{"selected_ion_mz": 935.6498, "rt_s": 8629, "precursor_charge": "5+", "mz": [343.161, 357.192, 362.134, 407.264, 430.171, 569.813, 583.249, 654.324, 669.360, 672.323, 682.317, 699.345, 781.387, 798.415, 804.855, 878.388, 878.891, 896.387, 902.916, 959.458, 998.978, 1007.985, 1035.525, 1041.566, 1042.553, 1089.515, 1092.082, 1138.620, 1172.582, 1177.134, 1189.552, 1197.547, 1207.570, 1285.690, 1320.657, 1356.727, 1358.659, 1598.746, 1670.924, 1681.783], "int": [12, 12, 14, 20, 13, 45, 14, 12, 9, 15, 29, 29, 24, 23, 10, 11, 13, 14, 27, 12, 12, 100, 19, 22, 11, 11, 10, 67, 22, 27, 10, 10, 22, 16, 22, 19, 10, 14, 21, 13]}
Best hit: GLWENVVPTLPDNHFDGILYDTYPLSEETWHTHQFDFIK
Match probability: 90%
Also possible: none close
Modifications: none | Formula: C219H305N51O64 | Calculated monoisotopic mass: 4673.2179 Da | Precursor mass error: -1.1 ppm | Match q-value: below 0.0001 | Species: Dicentrarchus labrax | Measured neutral mass: 4673.213 Da | Stretches of unproven order: G1-W3, E4-V6, P8-Y20, D21-T22, S26-T29, T32-Q34, F35-D36, F37-K39
Matched peaks: y16++ = 1007.985; b6-NH3 = 682.317; b6 = 699.345; y14++ = 902.916; b7-NH3 = 781.387; b7 = 798.415; y9 = 1172.582; y3 = 407.264; y8 = 1035.525; y16+++ = 672.323; b5-NH3 = 583.249; int WEN = 430.171; b3 = 357.192; y15++ = 959.458; int ENV = 343.161; y16-H2O++ = 998.978; y17++ = 1089.515; y10 = 1358.659; y19++ = 1197.547; y5 = 669.360

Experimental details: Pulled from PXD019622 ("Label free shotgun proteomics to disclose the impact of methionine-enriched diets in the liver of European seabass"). Sample from Dicentrarchus labrax. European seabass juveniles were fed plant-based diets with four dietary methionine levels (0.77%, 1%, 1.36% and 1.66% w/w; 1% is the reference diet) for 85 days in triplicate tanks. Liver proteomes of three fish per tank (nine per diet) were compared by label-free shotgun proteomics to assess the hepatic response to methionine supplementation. Experimental condition: material: liver; time: 85 days of feeding. The enzyme used for digestion was trypsin. Data were collected on Q Exactive.